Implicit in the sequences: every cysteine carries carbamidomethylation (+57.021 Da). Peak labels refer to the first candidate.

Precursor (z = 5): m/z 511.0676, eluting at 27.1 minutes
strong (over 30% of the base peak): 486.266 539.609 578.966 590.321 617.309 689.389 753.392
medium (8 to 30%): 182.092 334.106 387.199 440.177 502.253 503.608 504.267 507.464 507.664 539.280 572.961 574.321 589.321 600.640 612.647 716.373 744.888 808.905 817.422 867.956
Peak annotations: y9(2+) = 574.321, y12(2+) +EQT = 753.392, y14(2+) +TQ = 867.956, y14(3+) = 578.966, y15(3+) +T = 612.647, b3 +TRE = 387.199, b4 +V = 486.266, b5 +M = 617.309, b6 +V = 716.373, b7 +T = 817.422, y12-NH3(2+) = 744.888, y13-NH3(2+) = 808.905, precursor-H2O(5+) = 507.464, precursor-NH3(5+) = 507.664
Best match: TREVMVTTQEQTHISHEQIRK
Probability correct: 0.90
Mods: none | Elemental formula: C106H179N35O36S | Matched intensity: 62% | Bond coverage: 7 of 20 | Species: Mus musculus | Order not shown by the fragments: T1-E3, T8-Q9, E10-T12, H13-K21

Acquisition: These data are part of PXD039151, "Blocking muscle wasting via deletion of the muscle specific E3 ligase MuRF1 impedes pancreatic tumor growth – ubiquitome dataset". This one is from Mus musculus. Recorded for this sample: material: tibialis anterior muscle (pooled); extract: diGly (K-ε-GG) ubiquitin remnant peptide enrichment. Digested with trypsin. How were the spectra acquired? On Orbitrap Fusion Lumos, using HCD.